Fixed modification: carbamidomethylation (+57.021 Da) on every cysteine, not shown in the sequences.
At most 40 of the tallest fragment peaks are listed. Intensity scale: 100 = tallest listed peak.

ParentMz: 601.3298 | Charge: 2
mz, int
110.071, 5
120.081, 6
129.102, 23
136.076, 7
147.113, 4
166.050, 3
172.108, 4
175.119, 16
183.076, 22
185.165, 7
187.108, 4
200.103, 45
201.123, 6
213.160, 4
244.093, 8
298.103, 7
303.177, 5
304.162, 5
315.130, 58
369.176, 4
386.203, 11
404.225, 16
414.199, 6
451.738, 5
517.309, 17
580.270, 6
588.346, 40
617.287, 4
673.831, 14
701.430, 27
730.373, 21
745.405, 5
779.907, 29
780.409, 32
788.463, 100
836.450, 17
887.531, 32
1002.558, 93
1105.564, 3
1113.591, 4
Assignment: AQDVSLALTQR
How sure: 0.99
Modifications: none; Molecular formula: C50H88N16O18; Calculated mass: 1200.6463 Da; Precursor mass error: -1.0 ppm; Bonds covered: 9 of 10; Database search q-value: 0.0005; Protein match: Collagen alpha-3(VI) chain (COL6A3, P12111); Measured neutral mass: 1200.645 Da; Residues whose order the peaks leave open: A1-Q2
Marked peaks:
172.108 → a2
175.119 → y1
183.076 → b2-NH3
187.108 → internal-VS
200.103 → b2
201.123 → internal-SL
244.093 → internal-QD
298.103 → b3-NH3
303.177 → y2
315.130 → b3
386.203 → a4
404.225 → y3
414.199 → b4
517.309 → y4
588.346 → y5
701.430 → y6
788.463 → y7
887.531 → y8
1002.558 → y9
1113.591 → y10-NH3

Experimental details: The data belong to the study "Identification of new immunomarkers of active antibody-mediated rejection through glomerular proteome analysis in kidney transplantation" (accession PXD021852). Organism of origin: Homo sapiens. Sample details: material: laser-microdissected glomeruli from FFPE kidney allograft biopsy. Cleavage enzyme: trypsin. The mass spectrometer used for acquisition was Orbitrap Fusion Lumos.